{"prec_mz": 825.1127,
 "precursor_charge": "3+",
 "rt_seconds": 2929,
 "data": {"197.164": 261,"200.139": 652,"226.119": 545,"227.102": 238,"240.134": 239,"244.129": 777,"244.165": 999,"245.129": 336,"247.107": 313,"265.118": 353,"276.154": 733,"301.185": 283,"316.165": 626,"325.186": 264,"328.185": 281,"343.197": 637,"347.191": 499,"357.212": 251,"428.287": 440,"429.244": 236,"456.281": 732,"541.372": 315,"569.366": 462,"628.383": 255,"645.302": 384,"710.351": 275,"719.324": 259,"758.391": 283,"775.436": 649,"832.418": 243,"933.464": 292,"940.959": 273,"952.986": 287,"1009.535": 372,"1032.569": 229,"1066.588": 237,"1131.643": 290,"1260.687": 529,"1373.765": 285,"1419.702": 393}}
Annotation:
276.15  y2
347.19  y3
775.44  y7
1032.57  y9
1131.64  y10
1260.69  y11
1373.77  y12
952.99  y17^2
1009.54  y18^2
244.13  b2
343.20  b3
456.28  b4
569.37  b5
226.12  b2-H2O
227.10  b2-NH3
325.19  b3-H2O
428.29  a4
541.37  a5
200.14  int AK
245.13  int PF
316.17  int PFA
328.19  int DVI
357.21  int VEK
628.38  int PFAIAK
Shortlist: {"KDVIIADC(cam)GKIEVEKPFAIAKE": "secure, 98%"}
Mods: carbamidomethylation on C8
Chemical formula: C111H185N27O34S
Theoretical neutral mass: 2472.3298 Da
Mass error: -5.5 ppm
Species: Homo sapiens
Stretches of unproven order: K1-D2, A6-K10, E14-K15, P16-I19, K21-E22

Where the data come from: organism=Homo sapiens. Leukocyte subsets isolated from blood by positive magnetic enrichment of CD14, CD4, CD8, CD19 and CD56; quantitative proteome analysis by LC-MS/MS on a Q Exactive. The peptide ions were fragmented by HCD.